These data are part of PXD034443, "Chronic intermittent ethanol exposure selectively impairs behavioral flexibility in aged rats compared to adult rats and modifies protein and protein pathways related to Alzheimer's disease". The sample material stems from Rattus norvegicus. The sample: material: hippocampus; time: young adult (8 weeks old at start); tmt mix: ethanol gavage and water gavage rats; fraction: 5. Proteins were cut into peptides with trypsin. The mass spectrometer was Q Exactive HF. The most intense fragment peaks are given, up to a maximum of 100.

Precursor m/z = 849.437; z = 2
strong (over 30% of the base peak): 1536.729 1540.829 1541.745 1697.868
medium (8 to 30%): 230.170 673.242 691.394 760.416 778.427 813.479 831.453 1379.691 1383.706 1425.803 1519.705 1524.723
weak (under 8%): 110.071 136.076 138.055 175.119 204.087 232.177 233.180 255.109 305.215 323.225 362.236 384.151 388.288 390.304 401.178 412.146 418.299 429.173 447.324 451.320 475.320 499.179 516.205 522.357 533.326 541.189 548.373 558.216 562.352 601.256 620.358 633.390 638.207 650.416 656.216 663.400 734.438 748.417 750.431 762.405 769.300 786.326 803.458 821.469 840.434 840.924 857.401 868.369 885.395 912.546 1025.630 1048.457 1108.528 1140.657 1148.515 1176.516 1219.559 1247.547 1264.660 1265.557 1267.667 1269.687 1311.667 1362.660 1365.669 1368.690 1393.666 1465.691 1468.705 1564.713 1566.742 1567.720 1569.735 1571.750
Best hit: [Acetyl]-DDREDLVYQAK[TMTpro]
Assignment confidence: very high
Chemical formula: C67[13C]7H117N17[15N]2O26
Bonds covered: 10 of 10
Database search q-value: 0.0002
Organism: Rattus norvegicus
What each peak is: 451.32 [y1], 522.36 [y2], 650.42 [y3], 813.48 [y4], 912.55 [y5], 1025.63 [y6], 1140.66 [y7], 1425.80 [y9], 1540.83 [y10], 429.17 [b3], 558.22 [b4], 673.24 [b5], 786.33 [b6], 885.40 [b7], 1048.46 [b8], 1176.52 [b9], 1247.55 [b10], 633.39 [y3-NH3], 762.41 [y10-NH3^2], 412.15 [b3-NH3], 541.19 [b4-NH3], 656.22 [b5-NH3], 769.30 [b6-NH3], 868.37 [b7-NH3], 401.18 [a3], 857.40 [a7], 1148.52 [a9], 1219.56 [a10], 840.43 [precursor-H2O^2], 840.92 [precursor-NH3^2], 1697.87 [precursor], 516.21 [int DRED], 136.08 [Y immonium], 305.22 [intact tag]